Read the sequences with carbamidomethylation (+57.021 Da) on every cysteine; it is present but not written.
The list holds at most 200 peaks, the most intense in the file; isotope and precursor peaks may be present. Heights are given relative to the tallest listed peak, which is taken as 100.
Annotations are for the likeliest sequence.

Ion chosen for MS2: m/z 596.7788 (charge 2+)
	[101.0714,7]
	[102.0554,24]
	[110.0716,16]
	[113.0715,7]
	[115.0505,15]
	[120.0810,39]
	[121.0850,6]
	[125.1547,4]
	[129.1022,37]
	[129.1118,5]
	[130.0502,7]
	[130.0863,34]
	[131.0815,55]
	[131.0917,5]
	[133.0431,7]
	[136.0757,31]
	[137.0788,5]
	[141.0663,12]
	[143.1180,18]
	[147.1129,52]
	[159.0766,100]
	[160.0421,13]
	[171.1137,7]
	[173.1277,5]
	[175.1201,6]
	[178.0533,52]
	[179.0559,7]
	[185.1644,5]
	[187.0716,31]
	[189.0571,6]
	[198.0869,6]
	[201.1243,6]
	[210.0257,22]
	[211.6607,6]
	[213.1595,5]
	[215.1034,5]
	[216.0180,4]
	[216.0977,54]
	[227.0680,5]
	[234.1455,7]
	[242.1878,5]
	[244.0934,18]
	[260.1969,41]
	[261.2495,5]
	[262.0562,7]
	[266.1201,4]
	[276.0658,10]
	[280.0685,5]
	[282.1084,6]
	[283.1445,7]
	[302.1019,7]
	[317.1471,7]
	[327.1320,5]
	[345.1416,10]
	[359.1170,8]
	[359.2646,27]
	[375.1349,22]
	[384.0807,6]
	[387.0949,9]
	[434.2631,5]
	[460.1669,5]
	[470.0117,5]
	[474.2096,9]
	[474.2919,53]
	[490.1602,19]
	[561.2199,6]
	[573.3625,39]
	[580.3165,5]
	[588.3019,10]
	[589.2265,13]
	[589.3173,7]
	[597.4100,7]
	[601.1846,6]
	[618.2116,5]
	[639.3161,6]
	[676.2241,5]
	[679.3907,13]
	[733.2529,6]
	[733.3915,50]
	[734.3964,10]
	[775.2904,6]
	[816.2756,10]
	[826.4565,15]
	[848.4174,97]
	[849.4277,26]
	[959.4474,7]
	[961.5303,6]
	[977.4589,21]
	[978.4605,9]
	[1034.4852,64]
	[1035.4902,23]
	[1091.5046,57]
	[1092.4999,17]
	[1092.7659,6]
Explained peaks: 147.1129 is y1, 260.1969 is y2, 359.2646 is y3, 474.2919 is y4, 573.3625 is y5, 733.3915 is y6, 848.4174 is y7, 977.4589 is y8, 1034.4852 is y9, 1091.5046 is y10, 159.0766 is b2, 216.0977 is b3, 345.1416 is b4, 460.1669 is b5, 129.1022 is y1-H2O, 130.0863 is y1-NH3, 242.1878 is y2-H2O, 959.4474 is y8-H2O, 141.0663 is b2-H2O, 198.0869 is b3-H2O, 327.1320 is b4-H2O, 816.2756 is b8-H2O, 131.0815 is a2, 317.1471 is a4, 115.0505 is internal GG, 185.1644 is internal VL-CO, 187.0716 is internal GE, 213.1595 is internal VL, 215.1034 is internal VD, 244.0934 is internal GGE, 276.0658 is internal DC, 359.1170 is internal GGED, 375.1349 is internal DCV, 490.1602 is internal DCVD, 102.0554 is E immonium, 133.0431 is C(cam) immonium, 131.0917 is y1-NH3 iso1, 734.3964 is y6 iso1, 849.4277 is y7 iso1, 978.4605 is y8 iso1, 1035.4902 is y9 iso1, 1092.4999 is y10 iso1
Best candidate: TGGEDCVDVLK
Confidence in the match: almost certain
Modifications: only the fixed ones
Bonds covered: 10 of 10
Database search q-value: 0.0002
Order not shown by the fragments: none

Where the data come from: Cleaved with trypsin. Spectra were recorded on Q Exactive using HCD fragmentation.